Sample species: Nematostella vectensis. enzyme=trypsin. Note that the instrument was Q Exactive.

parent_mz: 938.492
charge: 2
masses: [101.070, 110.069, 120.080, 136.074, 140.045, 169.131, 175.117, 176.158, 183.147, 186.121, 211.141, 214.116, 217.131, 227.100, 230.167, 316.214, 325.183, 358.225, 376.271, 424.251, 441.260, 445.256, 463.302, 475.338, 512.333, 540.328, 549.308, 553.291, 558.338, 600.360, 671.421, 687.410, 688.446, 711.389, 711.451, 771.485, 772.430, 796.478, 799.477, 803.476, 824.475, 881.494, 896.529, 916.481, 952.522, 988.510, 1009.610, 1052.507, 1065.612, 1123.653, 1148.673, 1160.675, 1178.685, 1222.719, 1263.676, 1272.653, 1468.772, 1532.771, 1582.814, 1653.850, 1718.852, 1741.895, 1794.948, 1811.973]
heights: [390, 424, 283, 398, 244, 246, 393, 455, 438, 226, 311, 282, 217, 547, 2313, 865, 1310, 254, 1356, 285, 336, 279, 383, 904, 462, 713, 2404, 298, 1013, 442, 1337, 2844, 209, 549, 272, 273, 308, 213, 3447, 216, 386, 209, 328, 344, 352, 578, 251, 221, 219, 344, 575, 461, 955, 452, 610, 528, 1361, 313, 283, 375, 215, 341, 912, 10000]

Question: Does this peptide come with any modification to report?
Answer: Yes (a TMT 6/10/11-plex tag on the N-terminus and oxidation on M10).

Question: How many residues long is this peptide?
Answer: It has 16 residues.

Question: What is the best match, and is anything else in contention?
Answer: [TMT6plex]-NPVGNIGALM[Oxidation]DFGLGR
How sure: secure, 99%

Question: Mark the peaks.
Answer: 120.080 [imm. F], 175.117 [y1], 230.167 [whole tag], 316.214 [a1], 441.260 [b2], 512.333 [a3], 540.328 [b3], 549.308 [y5], 711.389 [b5], 796.478 [a6], 824.475 [b6], 881.494 [b7], 952.522 [b8], 988.510 [y10-CH4SO], 1052.507 [y10], 1065.612 [b9], 1263.676 [b11-CH4SO], 1272.653 [y13-CH4SO], 1468.772 [y15-CH4SO], 1532.771 [y15]

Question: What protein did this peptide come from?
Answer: Very long-chain specific acyl-CoA dehydrogenase, mitochondrial (NEMVEDRAFT_v1g226991, A7SA87), residues 419 to 434.